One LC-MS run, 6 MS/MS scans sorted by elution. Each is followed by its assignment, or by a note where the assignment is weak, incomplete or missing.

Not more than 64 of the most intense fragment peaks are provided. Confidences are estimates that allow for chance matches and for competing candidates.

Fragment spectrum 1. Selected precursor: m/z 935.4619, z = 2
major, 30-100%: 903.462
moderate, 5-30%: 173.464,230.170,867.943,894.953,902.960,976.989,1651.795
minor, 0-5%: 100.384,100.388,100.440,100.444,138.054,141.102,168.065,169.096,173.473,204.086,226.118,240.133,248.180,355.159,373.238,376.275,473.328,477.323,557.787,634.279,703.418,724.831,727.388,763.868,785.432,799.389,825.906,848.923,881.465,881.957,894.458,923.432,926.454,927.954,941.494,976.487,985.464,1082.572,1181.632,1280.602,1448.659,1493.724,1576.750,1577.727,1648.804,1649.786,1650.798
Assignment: [TMT6plex]-M[Oxidation]NVYFNEASGNK[TMT6plex], carrying a sodium ion in place of a proton (+21.982 Da) at an undetermined site 35%
Peak assignments:
230.170,intact tag
376.275,y1
903.462,p-64^2+
926.454,p-18^2+
1280.602,y9
1493.724,y11

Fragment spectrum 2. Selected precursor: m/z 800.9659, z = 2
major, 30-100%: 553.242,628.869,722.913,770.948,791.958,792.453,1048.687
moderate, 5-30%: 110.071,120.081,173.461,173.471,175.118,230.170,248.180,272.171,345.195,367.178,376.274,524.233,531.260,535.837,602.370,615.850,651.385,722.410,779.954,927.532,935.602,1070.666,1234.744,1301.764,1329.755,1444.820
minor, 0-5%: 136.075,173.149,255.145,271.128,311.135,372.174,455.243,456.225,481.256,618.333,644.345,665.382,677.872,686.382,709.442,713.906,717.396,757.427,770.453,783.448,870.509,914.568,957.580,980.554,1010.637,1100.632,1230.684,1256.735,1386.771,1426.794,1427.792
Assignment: unidentified

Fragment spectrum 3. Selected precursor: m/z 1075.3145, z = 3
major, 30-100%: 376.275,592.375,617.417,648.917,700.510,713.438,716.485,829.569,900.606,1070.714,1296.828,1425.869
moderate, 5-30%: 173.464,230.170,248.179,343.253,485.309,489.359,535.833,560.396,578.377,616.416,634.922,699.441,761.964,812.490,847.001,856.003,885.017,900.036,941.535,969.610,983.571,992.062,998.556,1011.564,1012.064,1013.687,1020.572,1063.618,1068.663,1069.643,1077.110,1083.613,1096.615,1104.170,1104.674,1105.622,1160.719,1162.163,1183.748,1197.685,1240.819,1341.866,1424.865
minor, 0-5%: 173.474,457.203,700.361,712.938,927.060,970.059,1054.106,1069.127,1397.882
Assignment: [TMT6plex]-IK[TMT6plex]PGDTLIEPTSGNTGIGLALVGAIK[TMT6plex] with an M+1 precursor 99%
Peak assignments:
230.170,intact tag
343.253,b1
376.275,y1
457.203,internal-PTSGN
485.309,b5^2+
489.359,y2
535.833,b6^2+
560.396,y3
592.375,b7^2+
617.417,y4
648.917,b8^2+
700.510,b2
713.438,b9^2+
716.485,y5
761.964,b10^2+
812.490,b11^2+
829.569,y6
847.001,b12-18^2+
856.003,b12^2+
900.606,y7
941.535,b14^2+
969.610,b5
992.062,b15^2+
1011.564,b16-18^2+
1012.064,b16-17^2+
1013.687,y8
1020.572,b16^2+
1070.714,y9
1077.110,b17^2+
1096.615,b18-18^2+
1105.622,b18^2+
1162.163,b19^2+
1183.748,b7
1197.685,b20^2+
1240.819,y11
1296.828,b8
1341.866,y12
1397.882,a9
1425.869,b9

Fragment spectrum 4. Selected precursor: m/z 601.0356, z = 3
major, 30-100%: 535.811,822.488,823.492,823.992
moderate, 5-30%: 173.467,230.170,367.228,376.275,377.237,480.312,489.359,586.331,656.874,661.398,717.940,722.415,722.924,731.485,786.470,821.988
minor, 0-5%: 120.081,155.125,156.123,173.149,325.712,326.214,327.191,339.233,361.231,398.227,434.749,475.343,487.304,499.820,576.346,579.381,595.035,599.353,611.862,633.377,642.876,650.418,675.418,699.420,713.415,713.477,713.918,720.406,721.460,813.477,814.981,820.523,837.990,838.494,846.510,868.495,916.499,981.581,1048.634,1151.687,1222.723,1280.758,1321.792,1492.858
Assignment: [TMT6plex]-HLVAAVLDELLK[TMT6plex], carrying a sodium ion in place of a proton (+21.982 Da) at an undetermined site 90%
Peak assignments:
230.170,intact tag
325.712,b4^2+
339.233,a1
361.231,b5^2+
367.228,b1
376.275,y1
434.749,y5^2+
480.312,b2
489.359,y2
535.811,b8^2+
576.346,y8^2+
579.381,b3
595.035,p-18^3+
611.862,y9^2+
650.418,b4
656.874,b10^2+
661.398,y10^2+
713.415,b11^2+
713.477,y4-18
713.918,b11^2+ 13C
717.940,y11^2+
721.460,b5
731.485,y4
820.523,b6
868.495,y5
981.581,y6
1151.687,y8
1222.723,y9
1321.792,y10

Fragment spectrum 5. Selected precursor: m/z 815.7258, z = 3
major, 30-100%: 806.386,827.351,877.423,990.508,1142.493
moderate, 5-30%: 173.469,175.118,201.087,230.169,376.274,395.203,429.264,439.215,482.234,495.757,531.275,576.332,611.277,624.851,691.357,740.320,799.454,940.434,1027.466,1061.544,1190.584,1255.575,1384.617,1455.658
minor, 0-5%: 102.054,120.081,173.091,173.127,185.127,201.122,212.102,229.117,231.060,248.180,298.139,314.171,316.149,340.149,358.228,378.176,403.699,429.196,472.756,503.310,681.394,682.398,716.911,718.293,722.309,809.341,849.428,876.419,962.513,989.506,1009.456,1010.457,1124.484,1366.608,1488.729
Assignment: unassigned

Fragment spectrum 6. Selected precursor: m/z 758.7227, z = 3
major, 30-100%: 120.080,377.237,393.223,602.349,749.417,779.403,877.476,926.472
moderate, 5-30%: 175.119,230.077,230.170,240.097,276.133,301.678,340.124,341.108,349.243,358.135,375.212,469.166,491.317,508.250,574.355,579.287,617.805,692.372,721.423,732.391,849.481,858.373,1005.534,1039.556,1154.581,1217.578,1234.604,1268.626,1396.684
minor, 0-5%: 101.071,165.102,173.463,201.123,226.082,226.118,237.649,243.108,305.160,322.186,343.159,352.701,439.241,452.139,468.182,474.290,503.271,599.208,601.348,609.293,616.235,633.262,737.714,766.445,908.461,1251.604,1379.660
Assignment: [TMT6plex]-FPQFQQNDLFSLADAFR with an M+1 precursor 99%
Peak assignments:
101.071,Imm-Q
120.080,Imm-F
175.119,y1
201.123,internal-SL
226.118,internal-PQ
230.077,internal-ND
230.170,intact tag
243.108,internal-QN
276.133,internal-QF
305.160,y2-17
322.186,y2
343.159,internal-NDL
349.243,a1
358.135,internal-QND
375.212,y3-18
377.237,b1
393.223,y3
474.290,b2
508.250,y4
574.355,a3
579.287,y5
602.349,b3
692.372,y6
721.423,a4
732.391,b4-17
749.417,b4
779.403,y7
849.481,a5
877.476,b5
908.461,y8-18
926.472,y8
1005.534,b6
1039.556,y9
1154.581,y10
1217.578,b8-17
1234.604,b8
1251.604,y11-17
1268.626,y11
1379.660,y12-17
1396.684,y12

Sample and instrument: The sample material stems from Thermochaetoides thermophila. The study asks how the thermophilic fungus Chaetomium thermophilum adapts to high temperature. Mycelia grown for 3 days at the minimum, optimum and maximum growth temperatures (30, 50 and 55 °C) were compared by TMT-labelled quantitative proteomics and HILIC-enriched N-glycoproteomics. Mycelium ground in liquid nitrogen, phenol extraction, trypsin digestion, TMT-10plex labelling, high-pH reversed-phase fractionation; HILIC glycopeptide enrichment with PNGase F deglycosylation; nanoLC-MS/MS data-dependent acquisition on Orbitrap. Digested with trypsin. Setup: Q Exactive Plus, HCD.